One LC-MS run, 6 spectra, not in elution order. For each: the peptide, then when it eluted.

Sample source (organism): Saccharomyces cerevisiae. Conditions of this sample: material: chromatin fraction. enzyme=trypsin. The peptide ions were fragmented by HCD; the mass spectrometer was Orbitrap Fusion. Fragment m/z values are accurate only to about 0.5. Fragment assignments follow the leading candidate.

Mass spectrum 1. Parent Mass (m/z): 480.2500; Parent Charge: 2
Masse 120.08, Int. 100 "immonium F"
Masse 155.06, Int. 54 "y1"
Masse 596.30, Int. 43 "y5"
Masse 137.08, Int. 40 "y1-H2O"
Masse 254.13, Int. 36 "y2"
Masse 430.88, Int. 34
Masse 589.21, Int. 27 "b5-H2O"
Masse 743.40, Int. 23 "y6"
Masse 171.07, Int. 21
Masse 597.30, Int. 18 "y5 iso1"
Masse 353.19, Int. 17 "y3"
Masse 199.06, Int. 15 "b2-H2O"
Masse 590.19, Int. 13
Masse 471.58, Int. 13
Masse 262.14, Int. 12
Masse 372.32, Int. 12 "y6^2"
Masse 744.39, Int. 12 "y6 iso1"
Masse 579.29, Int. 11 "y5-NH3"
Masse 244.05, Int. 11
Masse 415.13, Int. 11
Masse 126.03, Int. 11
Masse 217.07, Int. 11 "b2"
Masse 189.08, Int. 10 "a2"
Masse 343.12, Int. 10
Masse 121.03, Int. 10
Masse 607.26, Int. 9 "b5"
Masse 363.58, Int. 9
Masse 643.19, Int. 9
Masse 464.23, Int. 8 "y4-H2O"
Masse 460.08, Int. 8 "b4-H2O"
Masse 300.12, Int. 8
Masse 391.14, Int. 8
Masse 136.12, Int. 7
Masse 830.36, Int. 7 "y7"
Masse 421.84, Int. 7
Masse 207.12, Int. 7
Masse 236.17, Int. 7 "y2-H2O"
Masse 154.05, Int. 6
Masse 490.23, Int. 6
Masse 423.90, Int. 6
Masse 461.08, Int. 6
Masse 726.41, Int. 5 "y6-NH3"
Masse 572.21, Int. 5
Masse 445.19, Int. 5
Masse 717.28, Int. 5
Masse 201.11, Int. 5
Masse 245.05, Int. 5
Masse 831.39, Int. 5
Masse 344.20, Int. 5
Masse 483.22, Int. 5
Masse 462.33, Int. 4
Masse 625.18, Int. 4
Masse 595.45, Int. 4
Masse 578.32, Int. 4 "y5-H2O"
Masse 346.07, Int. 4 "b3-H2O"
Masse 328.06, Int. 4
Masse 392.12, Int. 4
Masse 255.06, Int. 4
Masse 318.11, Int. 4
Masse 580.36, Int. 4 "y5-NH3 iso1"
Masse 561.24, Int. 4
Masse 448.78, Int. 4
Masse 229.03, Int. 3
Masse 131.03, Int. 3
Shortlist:
- ESFNEVVK(+8.01) (very high)
Elution time: 30.4 minutes

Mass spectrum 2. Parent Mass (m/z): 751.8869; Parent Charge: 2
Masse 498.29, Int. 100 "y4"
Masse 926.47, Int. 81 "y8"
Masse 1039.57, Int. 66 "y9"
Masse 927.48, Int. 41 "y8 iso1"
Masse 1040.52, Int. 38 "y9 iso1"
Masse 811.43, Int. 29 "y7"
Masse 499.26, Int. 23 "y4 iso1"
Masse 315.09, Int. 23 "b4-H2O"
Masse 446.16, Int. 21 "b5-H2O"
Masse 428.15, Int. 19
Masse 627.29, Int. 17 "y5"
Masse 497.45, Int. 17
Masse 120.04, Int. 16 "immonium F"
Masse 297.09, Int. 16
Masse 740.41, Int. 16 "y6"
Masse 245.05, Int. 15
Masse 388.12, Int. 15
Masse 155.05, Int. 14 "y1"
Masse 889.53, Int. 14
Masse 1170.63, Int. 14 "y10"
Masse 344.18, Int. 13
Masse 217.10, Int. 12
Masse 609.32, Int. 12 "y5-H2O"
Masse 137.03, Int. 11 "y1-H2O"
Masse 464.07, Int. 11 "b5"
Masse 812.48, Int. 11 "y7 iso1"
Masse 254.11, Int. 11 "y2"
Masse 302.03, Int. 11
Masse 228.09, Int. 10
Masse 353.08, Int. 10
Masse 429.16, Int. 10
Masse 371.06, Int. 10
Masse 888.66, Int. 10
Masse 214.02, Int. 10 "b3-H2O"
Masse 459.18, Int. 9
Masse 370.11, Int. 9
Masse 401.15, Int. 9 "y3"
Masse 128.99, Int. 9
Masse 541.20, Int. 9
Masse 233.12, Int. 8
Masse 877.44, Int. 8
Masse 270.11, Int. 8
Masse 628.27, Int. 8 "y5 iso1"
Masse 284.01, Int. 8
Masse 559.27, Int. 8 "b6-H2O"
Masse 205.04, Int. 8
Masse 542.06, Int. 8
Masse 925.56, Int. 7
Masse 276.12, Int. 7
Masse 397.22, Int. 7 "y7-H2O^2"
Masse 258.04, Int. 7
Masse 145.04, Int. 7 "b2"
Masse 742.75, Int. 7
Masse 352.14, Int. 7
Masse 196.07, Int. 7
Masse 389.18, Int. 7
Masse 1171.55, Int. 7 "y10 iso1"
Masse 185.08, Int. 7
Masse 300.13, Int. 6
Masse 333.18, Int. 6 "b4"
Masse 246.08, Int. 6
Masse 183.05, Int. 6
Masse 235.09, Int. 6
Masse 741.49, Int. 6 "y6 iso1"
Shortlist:
- GSSTMIDALEPFVK(+8.01) (very high)
Elution time: 62.9 minutes

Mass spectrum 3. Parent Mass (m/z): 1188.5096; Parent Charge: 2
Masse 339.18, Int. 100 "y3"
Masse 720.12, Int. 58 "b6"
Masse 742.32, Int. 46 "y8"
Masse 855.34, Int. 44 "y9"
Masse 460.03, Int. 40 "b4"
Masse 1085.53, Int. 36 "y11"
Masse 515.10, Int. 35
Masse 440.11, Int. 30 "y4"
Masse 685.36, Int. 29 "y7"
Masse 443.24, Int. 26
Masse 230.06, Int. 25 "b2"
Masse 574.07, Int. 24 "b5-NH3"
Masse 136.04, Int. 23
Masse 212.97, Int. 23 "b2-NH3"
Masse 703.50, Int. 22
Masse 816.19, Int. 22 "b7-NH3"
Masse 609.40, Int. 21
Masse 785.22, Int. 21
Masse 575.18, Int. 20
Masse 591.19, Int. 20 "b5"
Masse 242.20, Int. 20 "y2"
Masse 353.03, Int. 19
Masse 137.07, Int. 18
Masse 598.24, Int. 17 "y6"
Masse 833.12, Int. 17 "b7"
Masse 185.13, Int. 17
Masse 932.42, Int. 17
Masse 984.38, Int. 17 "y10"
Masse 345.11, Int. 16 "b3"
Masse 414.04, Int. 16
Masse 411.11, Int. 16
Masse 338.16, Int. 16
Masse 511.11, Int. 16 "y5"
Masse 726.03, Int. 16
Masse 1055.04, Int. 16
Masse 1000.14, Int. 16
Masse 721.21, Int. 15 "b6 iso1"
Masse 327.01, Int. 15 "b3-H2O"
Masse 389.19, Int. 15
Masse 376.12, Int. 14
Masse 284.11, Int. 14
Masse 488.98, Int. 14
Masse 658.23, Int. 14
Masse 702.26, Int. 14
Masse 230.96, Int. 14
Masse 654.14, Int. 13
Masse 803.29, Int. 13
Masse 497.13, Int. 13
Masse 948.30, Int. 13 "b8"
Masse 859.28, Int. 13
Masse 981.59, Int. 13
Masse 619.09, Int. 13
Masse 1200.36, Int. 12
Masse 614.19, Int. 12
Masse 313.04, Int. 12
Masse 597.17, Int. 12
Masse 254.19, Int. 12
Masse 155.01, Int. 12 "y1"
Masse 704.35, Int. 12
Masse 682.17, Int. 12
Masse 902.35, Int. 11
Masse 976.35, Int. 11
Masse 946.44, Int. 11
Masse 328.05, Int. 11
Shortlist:
- DNDDMEIDDLDTELGSSATPSK(+8.01) (very high)
Elution time: 60.4 minutes

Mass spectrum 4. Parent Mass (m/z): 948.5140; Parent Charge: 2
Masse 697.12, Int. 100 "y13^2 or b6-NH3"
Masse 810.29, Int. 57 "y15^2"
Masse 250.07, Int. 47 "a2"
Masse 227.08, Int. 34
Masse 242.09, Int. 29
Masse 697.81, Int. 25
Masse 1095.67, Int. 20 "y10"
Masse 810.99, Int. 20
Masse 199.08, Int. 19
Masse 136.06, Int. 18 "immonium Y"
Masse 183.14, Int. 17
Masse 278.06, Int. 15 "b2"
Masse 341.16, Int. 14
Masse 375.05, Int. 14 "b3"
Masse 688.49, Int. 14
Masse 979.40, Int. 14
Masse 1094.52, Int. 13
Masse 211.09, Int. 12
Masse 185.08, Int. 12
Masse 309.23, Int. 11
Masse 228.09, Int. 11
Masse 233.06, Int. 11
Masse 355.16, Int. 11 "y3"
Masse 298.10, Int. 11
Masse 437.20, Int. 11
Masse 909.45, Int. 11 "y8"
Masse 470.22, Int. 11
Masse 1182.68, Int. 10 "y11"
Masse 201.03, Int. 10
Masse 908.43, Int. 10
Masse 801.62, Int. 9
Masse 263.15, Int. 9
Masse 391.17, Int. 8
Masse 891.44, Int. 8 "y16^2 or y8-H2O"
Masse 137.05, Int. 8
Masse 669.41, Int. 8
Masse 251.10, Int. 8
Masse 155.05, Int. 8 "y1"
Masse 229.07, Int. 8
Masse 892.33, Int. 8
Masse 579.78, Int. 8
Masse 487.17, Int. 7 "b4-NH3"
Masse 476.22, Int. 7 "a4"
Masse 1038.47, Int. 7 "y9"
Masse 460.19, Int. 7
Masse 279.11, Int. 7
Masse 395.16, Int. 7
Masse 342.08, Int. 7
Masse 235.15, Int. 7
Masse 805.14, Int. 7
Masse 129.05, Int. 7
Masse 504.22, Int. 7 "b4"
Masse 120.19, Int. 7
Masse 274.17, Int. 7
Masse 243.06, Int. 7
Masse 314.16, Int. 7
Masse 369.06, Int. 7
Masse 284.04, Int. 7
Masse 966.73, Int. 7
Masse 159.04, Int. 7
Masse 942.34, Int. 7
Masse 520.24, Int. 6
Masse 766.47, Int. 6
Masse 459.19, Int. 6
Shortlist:
- NYPEPLSGEQLSLLSIK(+8.01) (very high)
Elution time: 63.4 minutes

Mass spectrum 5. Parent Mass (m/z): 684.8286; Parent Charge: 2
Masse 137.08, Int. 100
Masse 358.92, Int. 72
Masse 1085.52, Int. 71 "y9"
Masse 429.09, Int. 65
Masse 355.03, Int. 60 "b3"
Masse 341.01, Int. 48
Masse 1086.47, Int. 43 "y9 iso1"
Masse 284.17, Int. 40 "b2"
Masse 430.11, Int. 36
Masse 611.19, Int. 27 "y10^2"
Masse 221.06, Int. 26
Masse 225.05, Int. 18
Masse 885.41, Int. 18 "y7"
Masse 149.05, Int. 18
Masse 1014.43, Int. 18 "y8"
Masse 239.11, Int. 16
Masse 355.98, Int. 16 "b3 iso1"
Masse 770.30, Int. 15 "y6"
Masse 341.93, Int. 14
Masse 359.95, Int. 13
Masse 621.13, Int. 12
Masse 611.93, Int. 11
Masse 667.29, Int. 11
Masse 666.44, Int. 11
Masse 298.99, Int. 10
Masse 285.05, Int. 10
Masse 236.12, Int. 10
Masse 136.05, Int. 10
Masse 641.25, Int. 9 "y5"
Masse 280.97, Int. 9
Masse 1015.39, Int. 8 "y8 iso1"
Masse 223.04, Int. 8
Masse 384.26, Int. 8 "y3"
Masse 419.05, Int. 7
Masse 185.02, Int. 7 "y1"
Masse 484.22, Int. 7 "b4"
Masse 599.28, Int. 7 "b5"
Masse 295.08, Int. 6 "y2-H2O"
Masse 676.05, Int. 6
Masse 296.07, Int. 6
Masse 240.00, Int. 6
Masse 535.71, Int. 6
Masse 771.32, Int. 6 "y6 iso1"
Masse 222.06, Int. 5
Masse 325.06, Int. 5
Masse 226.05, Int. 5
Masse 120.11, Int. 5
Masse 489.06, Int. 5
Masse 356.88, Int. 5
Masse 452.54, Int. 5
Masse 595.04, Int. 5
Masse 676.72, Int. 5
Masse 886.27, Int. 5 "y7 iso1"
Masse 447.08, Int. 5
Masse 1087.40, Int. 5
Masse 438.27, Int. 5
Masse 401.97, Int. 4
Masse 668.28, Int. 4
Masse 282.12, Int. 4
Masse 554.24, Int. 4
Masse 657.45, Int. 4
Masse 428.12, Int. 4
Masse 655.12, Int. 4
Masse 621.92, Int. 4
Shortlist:
- FK(+8.01)AEDEQEAQR(+10.01) (very high)
Elution time: 12.1 minutes

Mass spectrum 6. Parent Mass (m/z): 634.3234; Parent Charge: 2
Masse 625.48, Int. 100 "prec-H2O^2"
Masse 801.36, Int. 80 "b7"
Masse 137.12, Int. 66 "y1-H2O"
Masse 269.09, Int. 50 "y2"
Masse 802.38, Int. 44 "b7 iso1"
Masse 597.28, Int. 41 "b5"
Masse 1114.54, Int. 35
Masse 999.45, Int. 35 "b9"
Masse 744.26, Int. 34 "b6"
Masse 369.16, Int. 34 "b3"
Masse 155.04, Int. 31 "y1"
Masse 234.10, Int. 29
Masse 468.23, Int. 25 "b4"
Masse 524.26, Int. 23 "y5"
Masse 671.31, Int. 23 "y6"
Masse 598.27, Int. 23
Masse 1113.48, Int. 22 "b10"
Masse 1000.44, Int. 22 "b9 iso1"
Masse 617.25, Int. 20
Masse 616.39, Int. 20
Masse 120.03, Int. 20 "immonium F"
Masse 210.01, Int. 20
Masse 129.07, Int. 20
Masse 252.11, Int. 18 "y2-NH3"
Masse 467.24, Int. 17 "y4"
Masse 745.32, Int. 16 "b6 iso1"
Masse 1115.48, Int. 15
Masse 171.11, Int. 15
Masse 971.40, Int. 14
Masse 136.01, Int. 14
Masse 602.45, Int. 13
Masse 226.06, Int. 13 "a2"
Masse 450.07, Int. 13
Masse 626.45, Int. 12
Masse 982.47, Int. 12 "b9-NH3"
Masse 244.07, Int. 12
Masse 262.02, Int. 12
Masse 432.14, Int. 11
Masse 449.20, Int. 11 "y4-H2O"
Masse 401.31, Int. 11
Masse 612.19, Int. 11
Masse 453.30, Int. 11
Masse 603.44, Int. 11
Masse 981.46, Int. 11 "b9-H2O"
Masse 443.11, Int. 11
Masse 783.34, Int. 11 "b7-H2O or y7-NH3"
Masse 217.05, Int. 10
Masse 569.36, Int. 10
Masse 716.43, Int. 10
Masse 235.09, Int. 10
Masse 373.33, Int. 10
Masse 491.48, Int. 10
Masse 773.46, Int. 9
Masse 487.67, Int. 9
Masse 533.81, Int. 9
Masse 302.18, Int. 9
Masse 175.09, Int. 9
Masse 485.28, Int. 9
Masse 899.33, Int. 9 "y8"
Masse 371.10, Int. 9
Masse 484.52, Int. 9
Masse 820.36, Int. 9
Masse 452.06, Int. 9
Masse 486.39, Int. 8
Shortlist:
- R(+10.01)SDVEFGPTNK(+8.01) (very high)
Elution time: 21.0 minutes